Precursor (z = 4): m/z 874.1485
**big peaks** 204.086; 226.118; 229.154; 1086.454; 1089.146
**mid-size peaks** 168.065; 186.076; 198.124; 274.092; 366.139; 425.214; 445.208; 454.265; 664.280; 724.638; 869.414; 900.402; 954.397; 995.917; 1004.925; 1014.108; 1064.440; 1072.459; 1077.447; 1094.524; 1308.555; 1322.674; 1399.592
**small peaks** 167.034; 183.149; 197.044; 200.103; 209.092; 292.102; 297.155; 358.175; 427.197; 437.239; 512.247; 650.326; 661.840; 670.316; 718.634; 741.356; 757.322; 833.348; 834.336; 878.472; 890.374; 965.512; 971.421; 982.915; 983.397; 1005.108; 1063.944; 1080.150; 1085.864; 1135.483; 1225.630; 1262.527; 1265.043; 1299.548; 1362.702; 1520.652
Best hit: SSEPVREDSSGMHHENQTYPPYSPQAQPQPI
Match probability: 90%
Modified residues: none
Theoretical neutral mass: 3492.5641 Da
Share of listed intensity explained: 65%
Bond coverage: 14 of 30
Annotation: 229.154 (y2), 1086.454 (b19^2), 1089.146 (b29^3), 226.118 (internal PQ), 454.265 (y4), 1014.108 (b27^3), 995.917 (b18-H2O^2), 1077.447 (b19-H2O^2), 425.214 (internal PQAQ), 724.638 (b19^3), 445.208 (internal PPYS), 1399.592 (b13), 954.397 (b17^2), 1322.674 (y12), 1004.925 (b18^2), 1308.555 (b23^2), 900.402 (b8), 198.124 (internal PQ-CO), 878.472 (y8), 1262.527 (b12), 833.348 (b15^2), 297.155 (internal PQA), 1299.548 (b23-H2O^2), 358.175 (internal YPP), 890.374 (b16^2), 670.316 (internal PPYSPQ), 437.239 (y4-NH3), 1265.043 (b22^2), 971.421 (b26^3), 1225.630 (y11), 1520.652 (b27^2), 965.512 (y9), 650.326 (internal PQAQPQ), 200.103 (internal QA)

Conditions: Protein cleavage by trypsin. Fragmentation used: HCD.